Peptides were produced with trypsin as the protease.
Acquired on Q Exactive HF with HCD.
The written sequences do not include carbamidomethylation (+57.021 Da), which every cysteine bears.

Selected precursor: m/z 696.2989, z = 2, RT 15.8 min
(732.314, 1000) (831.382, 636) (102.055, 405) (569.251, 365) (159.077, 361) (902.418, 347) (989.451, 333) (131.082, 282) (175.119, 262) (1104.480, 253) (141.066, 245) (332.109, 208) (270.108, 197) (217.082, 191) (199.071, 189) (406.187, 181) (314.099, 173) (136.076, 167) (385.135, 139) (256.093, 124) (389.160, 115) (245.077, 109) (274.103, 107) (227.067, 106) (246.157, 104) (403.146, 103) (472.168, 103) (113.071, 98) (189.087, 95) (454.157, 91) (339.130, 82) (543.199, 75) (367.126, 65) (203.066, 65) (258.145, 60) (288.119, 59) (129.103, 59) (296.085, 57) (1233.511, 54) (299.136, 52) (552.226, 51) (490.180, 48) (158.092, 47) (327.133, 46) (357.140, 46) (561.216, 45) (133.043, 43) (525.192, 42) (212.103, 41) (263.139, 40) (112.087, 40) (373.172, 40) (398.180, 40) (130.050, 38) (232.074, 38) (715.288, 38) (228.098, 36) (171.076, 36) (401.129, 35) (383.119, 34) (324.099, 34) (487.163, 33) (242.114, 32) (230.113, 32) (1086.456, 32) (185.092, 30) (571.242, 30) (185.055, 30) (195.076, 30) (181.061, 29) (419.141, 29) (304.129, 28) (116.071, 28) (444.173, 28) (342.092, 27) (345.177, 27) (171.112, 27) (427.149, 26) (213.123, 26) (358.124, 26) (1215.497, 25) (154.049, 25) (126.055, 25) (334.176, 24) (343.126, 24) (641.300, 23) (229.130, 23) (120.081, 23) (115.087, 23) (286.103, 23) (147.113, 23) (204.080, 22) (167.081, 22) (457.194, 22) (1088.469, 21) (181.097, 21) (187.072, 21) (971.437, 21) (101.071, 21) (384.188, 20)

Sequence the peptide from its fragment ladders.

The precursor at m/z 696.2989 with charge 2+ has a neutral mass of 1390.583 Da.

Start at 19.018 (water plus a proton) and follow the y series from the C-terminus:
y1 175.119: +156.101 = R
y2 246.157: +71.038 = A
y3 406.187: +160.030 = C(+57.02)
y4 569.251: +163.064 = Y
y5 732.314: +163.063 = Y
y6 831.382: +99.068 = V
y7 902.418: +71.036 = A
y8 989.451: +87.033 = S
y9 1104.480: +115.029 = D
y10 1233.511: +129.031 = E
What is left from the last y ion to MH+: 158.08 = perhaps A + S, or G + T (order unknown)

b ladder, read from the N-terminal end, beginning with a proton (1.007):
b2 159.077: +158.070 = perhaps A + S, or G + T (order unknown)
b3 288.119: +129.042 = E
b4 403.146: +115.027 = D
b5 490.180: +87.034 = S
b6 561.216: +71.036 = A

Together the steps give [gap 158.070]EDSAVYYCAR, with each open stretch written as its mass.

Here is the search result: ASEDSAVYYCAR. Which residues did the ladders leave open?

AS accounts for the 158.070 gap (calc. 158.069).
Calculated mass 1390.582 Da; observed 1390.583 Da.

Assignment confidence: secure
Peak annotations:
ion	m/z
y1	175.12
y2	246.16
y3	406.19
y4	569.25
y5	732.31
y6	831.38
y7	902.42
y8	989.45
y9	1104.48
y10	1233.51
b2	159.08
b3	288.12
b4	403.15
b5	490.18
b6	561.22
y1-NH3	158.09
y2-NH3	229.13
y3-NH3	389.16
y4-NH3	552.23
y5-NH3	715.29
y8-H2O	971.44
b2-H2O	141.07
b3-H2O	270.11
b4-H2O	385.14
b5-H2O	472.17
a2	131.08
internal AV	171.11
internal DS-H2O	185.06
internal SE-CO	189.09
internal SE-H2O	199.07
internal DS	203.07
internal CA-CO	204.08
internal SE	217.08
internal ED-H2O	227.07
internal CA	232.07
internal ED	245.08
internal DSA-H2O	256.09
internal SAV	258.15
internal VY	263.14
internal DSA	274.10
internal SED-H2O	314.10
internal YC	324.10
internal YY	327.13
internal SED	332.11
internal AVY	334.18
internal DSAV	373.17
internal SEDS	419.14
internal YYC	487.16
imm. E	102.06
imm. R-NH3	112.09
imm. C(cam)	133.04
imm. Y	136.08